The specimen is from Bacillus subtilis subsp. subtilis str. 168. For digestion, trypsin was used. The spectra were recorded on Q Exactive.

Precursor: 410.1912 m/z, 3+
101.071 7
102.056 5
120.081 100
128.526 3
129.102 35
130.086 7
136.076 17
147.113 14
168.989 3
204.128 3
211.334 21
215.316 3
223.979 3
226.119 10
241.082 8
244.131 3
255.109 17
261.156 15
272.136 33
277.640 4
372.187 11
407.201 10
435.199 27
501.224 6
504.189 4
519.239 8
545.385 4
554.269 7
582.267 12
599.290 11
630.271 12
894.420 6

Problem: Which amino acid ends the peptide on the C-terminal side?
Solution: Lysine, K.

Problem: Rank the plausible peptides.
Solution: DRYFQEENK (firm)

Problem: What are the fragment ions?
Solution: [(120.081, "imm F"), (129.102, "y1-H2O"), (272.136, "b2"), (435.199, "b3"), (136.076, "imm Y"), (255.109, "b2-NH3"), (261.156, "y2"), (147.113, "y1"), (582.267, "b4"), (630.271, "y5-NH3"), (372.187, "y3-H2O"), (407.201, "a3"), (519.239, "y4"), (130.086, "y1-NH3"), (101.071, "imm Q"), (554.269, "a4"), (501.224, "y4-H2O"), (102.056, "imm E"), (244.131, "y2-NH3")]

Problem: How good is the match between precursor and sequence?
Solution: Theory gives m/z 410.1913; the error is then -0.2 ppm.